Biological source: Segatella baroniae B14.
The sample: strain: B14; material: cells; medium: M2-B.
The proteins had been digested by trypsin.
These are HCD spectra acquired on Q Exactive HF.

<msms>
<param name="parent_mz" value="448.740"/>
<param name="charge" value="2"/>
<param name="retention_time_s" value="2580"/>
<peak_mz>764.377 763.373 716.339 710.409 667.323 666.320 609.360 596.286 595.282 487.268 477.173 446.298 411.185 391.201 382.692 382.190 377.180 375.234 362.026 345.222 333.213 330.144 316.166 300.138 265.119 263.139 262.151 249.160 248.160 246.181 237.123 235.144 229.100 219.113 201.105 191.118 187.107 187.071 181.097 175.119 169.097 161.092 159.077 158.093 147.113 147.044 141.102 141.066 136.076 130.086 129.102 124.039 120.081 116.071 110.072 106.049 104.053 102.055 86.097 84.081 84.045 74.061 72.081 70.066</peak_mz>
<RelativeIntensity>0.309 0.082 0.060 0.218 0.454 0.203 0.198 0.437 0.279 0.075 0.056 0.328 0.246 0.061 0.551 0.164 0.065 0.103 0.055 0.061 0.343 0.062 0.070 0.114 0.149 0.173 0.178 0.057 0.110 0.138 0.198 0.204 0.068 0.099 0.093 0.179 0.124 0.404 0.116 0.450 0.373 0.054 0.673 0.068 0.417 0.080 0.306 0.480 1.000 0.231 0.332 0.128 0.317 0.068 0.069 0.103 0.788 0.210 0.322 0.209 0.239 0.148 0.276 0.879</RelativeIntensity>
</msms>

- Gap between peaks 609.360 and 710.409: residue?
  The distance between the peaks is 101.049, which fits the residue mass of threonine (T), 101.048.

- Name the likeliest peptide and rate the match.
  GETYLSVK 99%

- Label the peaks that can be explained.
    72.081 Imm-V
  74.061 Imm-T
  84.045 Imm-E-H2O
  84.081 Imm-K-NH3
  86.097 Imm-L/I
  102.055 Imm-E
  129.102 y1-H2O
  130.086 y1-NH3
  136.076 Imm-Y
  147.113 y1
  159.077 a2
  187.071 b2
  246.181 y2
  333.213 y3
  446.298 y4
  609.360 y5
  710.409 y6